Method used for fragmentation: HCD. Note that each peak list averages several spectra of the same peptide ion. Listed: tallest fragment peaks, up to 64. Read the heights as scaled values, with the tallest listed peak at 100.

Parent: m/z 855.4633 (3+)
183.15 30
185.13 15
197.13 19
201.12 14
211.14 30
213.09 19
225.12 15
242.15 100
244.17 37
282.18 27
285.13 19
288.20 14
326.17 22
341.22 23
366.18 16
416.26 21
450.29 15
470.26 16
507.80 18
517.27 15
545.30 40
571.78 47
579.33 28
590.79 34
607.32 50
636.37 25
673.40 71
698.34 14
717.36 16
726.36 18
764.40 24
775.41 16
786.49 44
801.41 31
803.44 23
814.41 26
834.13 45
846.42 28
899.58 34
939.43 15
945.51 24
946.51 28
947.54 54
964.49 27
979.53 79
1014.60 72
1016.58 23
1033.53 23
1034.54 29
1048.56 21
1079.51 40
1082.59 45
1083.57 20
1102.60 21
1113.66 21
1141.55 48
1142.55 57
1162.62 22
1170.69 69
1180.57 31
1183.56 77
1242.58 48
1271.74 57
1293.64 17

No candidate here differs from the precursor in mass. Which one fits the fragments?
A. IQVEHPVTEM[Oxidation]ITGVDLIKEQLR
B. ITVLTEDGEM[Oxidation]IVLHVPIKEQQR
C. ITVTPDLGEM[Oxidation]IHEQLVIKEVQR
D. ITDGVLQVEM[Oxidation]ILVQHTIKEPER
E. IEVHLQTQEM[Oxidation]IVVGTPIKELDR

A (IQVEHPVTEM[Oxidation]ITGVDLIKEQLR).

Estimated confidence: firm, 99%
Fragment annotation: 242.15 is b2; 979.53 is y17 2+; 1014.60 is y8; 673.40 is y5; 1170.69 is y10; 1271.74 is y11; 947.54 is y17-CH4SO 2+; 607.32 is b5; 834.13 is p-CH4SO 3+; 786.49 is y6; 545.30 is y4; 590.79 is b10 2+; 899.58 is y7; 1180.57 is b10; 1034.54 is b9 isotope; 579.33 is a5; 946.51 is b17 2+; 636.37 is y11 2+; 341.22 is b3; 1033.53 is b9; 803.44 is b7; 416.26 is y3; 1113.66 is y9; 197.13 is internal PV; 507.80 is y8 2+; 726.36 is b13 2+; 1293.64 is b11; 366.18 is internal VEH; 470.26 is b4; 717.36 is b13-H2O 2+; 225.12 is b2-NH3; 517.27 is b9 2+; 450.29 is y7 2+; 288.20 is y2; 201.12 is internal VT